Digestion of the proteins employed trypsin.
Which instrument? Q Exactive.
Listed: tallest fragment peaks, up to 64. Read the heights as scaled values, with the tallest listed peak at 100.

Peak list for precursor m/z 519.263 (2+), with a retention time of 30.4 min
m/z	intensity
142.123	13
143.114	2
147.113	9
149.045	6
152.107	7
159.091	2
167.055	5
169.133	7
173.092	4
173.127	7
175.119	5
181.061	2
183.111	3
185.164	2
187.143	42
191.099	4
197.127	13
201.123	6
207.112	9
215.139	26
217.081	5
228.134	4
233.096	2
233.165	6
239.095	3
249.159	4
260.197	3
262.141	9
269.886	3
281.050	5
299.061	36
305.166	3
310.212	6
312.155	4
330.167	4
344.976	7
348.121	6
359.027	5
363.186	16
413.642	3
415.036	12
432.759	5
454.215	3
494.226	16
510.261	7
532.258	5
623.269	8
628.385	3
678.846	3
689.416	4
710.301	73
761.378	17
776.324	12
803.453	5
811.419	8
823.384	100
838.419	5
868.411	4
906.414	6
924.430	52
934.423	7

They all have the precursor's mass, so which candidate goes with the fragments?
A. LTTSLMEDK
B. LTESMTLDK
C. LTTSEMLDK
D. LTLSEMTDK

D
Series b and y, matched ions: 5 for A, 5 for B, 6 for C and 9 for D.

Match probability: 0.99
Assignments: 147.113 is y1 | 173.127 is internal LS-CO | 183.111 is internal LS-H2O | 187.143 is a2 | 197.127 is b2-H2O | 201.123 is internal LS | 215.139 is b2 | 217.081 is internal SE | 233.096 is internal MT | 262.141 is y2 | 310.212 is b3-H2O | 312.155 is internal LSE-H2O | 330.167 is internal LSE | 348.121 is internal SEM | 363.186 is y3 | 494.226 is y4 | 510.261 is precursor-H2O²⁺ | 623.269 is y5 | 710.301 is y6 | 823.384 is y7 | 906.414 is y8-H2O | 924.430 is y8